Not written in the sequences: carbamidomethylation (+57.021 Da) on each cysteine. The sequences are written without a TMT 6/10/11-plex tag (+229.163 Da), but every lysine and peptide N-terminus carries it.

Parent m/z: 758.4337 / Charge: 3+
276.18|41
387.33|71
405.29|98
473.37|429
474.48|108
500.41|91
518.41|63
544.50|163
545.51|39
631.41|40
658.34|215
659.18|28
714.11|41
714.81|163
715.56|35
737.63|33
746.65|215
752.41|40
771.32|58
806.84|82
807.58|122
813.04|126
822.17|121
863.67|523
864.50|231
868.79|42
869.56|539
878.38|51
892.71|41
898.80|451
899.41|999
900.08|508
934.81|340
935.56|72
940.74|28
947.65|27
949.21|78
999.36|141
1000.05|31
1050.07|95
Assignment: SEASIVNGTQVLLTLLETR
Confidence: 0.60
Interpreted peaks: 276.18 [y2], 387.33 [y3-18], 405.29 [y3], 500.41 [y4-18], 518.41 [y4], 631.41 [y5], 658.34 [b11^2+], 714.81 [b12^2+], 813.04 [b14-18^2+], 822.17 [b14^2+], 869.56 [b15-18^2+], 934.81 [b16^2+], 999.36 [b17^2+], 1050.07 [b18^2+]

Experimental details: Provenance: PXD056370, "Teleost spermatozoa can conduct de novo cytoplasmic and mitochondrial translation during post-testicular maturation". This one is from Sparus aurata. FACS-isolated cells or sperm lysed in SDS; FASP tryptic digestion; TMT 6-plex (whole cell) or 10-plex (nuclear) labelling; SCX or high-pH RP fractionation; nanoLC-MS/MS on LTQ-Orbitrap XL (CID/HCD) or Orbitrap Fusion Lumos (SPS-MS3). The peptides result from digestion with trypsin. Peptide fragmentation: CID. Expect fragment mass errors of up to 0.5 m/z.